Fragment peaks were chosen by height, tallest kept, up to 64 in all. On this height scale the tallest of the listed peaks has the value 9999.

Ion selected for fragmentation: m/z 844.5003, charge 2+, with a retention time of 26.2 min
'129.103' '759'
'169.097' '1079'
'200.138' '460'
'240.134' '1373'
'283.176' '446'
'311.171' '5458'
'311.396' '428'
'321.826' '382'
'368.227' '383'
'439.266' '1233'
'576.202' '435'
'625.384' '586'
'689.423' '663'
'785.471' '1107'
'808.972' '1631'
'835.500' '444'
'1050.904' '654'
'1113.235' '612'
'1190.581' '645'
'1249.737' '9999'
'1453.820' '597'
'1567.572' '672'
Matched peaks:
785.471 y8
1249.737 y13
689.423 y14++ +K
808.972 y17++ +PAA
169.097 b2 +AP
240.134 b3 +A
311.171 b4 +A
439.266 b5 +K
283.176 a4
835.500 precursor-H2O++
200.138 AK internal
368.227 PAAK internal
Possible peptides:
#1 APAAKPAAKPAATKAPAR [0.90]
Theoretical neutral mass: 1686.9893 Da
Explained intensity: 81%
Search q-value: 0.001
Species: Pseudomonas putida

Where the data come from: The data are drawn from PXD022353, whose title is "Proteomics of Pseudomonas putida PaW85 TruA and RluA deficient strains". The material is from Pseudomonas putida KT2440. The sample: strain: PaW85 (KT2440 isogenic); material: whole cells; genotype: wild type; medium: M9 glucose + casamino acids; time: mid-log phase. Digestion was done with trypsin. MS used: LTQ Orbitrap XL.